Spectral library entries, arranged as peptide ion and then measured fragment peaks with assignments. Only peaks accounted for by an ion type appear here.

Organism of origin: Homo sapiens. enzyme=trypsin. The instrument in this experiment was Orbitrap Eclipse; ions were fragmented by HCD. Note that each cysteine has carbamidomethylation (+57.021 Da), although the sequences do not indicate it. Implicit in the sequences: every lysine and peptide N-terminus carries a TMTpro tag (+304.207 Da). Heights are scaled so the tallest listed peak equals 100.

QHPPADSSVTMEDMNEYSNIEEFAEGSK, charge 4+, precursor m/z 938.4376
120.080 22 F immonium
136.075 21 Y immonium
201.086 5 internal-AE
202.081 9 internal-SN
226.081 7 internal-NE-18
241.080 6 internal-EE-18
243.133 7 internal-IE
244.091 15 internal-NE
259.091 11 internal-EE
305.213 9 cleaved tag
315.164 5 internal-SNI
372.175 6 internal-IEE
376.115 8 internal-MED
381.175 6 internal-PPAD
407.154 6 internal-NEY
433.271 31 b1
451.318 50 y1
475.752 18 b6^2+
477.162 6 internal-TMED
490.158 6 internal-EDMN
519.268 7 b7^2+
538.350 31 y2
542.335 20 a2
553.778 20 b8-18^2+
562.785 18 b8^2+
570.329 100 b2
577.360 6 y3-18
595.371 97 y3
603.313 23 b9-18^2+
612.318 23 b9^2+
653.837 53 b10-18^2+
662.842 33 b10^2+
706.403 10 y4-18
719.356 8 b11-18^2+
724.413 44 y4
728.361 13 b11^2+
792.883 22 b12^2+
795.450 32 y5
850.396 75 b13^2+
915.916 16 b14^2+
942.517 17 y6
950.497 10 b6
972.937 15 b15^2+
973.440 25 b15^2+ isotope
1037.458 28 b16^2+
1037.960 41 b16^2+ isotope
1071.560 8 y7
1154.002 7 b18-17^2+
1200.601 11 y8
1223.628 13 b9
Certainty: very high, 99%

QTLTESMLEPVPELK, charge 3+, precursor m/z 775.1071
169.133 24 internal-PV-28
197.128 11 internal-PV
199.107 29 internal-EP-28
215.139 6 internal-TL
227.102 38 internal-EP
243.134 10 internal-LE
305.214 12 cleaved tag
340.186 8 internal-LEP
395.753 38 y4^2+
433.273 27 b1
451.320 61 y1
516.309 5 b2-18
534.320 29 b2
564.404 63 y2
619.409 6 a3
629.394 5 b3-18
647.404 50 b3
675.436 4 y3-18
693.446 23 y3
730.441 10 b4-18
748.452 22 b4
790.498 100 y4
859.483 5 b5-18
877.493 23 b5
889.566 4 y5
946.515 43 b6-18
964.525 42 b6
986.618 15 y6
1067.569 5 a7
1077.554 16 b7-18
1095.565 20 b7
1208.649 10 b8
1337.692 11 b9
Certainty: very high, 99%

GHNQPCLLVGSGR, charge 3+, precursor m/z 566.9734
110.071 22 H immonium
158.092 8 y1-17
175.119 17 y1
215.114 5 y2-17
230.095 14 internal-PC-28
250.151 54 b2^2+
258.090 31 internal-PC
274.122 6 internal-CL
298.167 6 b3-18^2+
305.214 9 cleaved tag
307.172 97 b3^2+
319.172 6 y3
359.167 11 y4-17
362.197 6 b4-18^2+
362.235 49 b1
362.688 23 b4-17^2+
371.174 25 internal-PCL
371.201 53 b4^2+
376.193 43 y4
387.206 7 internal-CLL
411.214 5 b5-17^2+
419.728 7 b5^2+
458.235 5 y5-17
471.299 21 a2
475.262 50 y5
479.759 5 y9^2+
484.258 12 internal-PCLL
491.230 10 b6-17^2+
499.294 69 b2
499.743 13 b6^2+
585.342 9 a3
588.345 52 y6
613.337 36 b3
701.429 41 y7
713.399 5 a4
724.369 6 b4-17
741.395 20 b4
861.459 33 y8
958.511 100 y9
1069.544 11 y10-17
Certainty: very high, 99%

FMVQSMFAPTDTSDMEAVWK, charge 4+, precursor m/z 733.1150
120.080 21 F immonium
159.091 16 W immonium
171.112 4 internal-AV
198.086 11 internal-QS-18
199.107 5 internal-PT
216.097 3 internal-QS
217.081 3 internal-TD
219.079 4 internal-SM
228.133 4 internal-VQ
261.089 4 internal-ME
296.123 5 internal-PTD-18
305.213 7 cleaved tag
310.689 19 y2-17^2+
314.134 14 internal-PTD
319.202 3 y2^2+
385.170 3 internal-APTD
415.181 10 internal-PTDT
451.318 71 y1
452.281 19 b1
502.213 3 internal-PTDTS
555.326 3 a2
583.321 56 b2
617.239 21 internal-PTDTSD
637.397 100 y2
654.394 5 a3
682.389 52 b3
736.465 18 y3
807.501 12 y4
810.447 24 b4
869.483 3 a5
879.467 35 b5-18
897.478 33 b5
936.543 5 y5
1000.523 4 a6
1010.507 9 b6-18
1028.518 20 b6
1175.585 15 b7
1246.622 19 b8
Certainty: very high, 99%

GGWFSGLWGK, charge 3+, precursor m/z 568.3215
120.080 23 F immonium
159.091 65 W immonium
305.214 5 cleaved tag
339.200 42 y3-17^2+
347.713 4 y3^2+
362.234 5 b1
419.256 12 b2
451.319 34 y1
508.340 100 y2
577.340 11 a3
605.335 39 b3
694.418 44 y3
724.409 4 a4
752.402 16 b4
807.498 2 y4
839.434 11 b5
868.460 3 a6
878.444 13 b6-18
896.455 64 b6
981.544 13 a7
1009.538 22 b7
Certainty: very high, 99%